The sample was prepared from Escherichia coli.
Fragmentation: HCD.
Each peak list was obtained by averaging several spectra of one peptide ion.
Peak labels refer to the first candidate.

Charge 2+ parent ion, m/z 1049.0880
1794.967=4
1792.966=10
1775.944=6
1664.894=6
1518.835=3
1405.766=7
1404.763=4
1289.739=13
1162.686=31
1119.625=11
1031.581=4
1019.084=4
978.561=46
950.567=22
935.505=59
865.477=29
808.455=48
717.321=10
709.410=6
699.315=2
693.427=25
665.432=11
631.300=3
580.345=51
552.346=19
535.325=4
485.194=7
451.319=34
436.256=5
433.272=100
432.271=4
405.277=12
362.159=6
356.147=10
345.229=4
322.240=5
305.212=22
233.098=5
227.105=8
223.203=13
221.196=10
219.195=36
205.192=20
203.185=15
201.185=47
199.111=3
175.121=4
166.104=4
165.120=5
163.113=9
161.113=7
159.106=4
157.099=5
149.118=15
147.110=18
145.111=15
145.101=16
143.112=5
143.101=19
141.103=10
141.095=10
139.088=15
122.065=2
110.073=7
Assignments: 451.319 = y1; 709.410 = y3; 935.505 = y5; 1119.625 = y7; 1289.739 = y9; 1404.763 = y10; 433.272 = b1; 580.345 = b2; 693.427 = b3; 808.455 = b4; 865.477 = b5; 978.561 = b6; 1162.686 = b8; 1031.581 = b7-H2O; 405.277 = a1; 552.346 = a2; 665.432 = a3; 950.567 = a6; 199.111 = int. PE-CO; 227.105 = int. PE; 356.147 = int. PEE; 485.194 = int. PEEE; 305.212 = cleaved tag
Peptide call: [+304.2054]-QFIDGLALPEEEK[+304.2054]
Probability correct: 99%
Modifications: an iTRAQ 8-plex tag on the N-terminus and an iTRAQ 8-plex tag on K13
Formula: C81[13C]14H153N21[15N]2O29
Calculated mass: 2096.1615 Da
Bonds covered: 9 of 12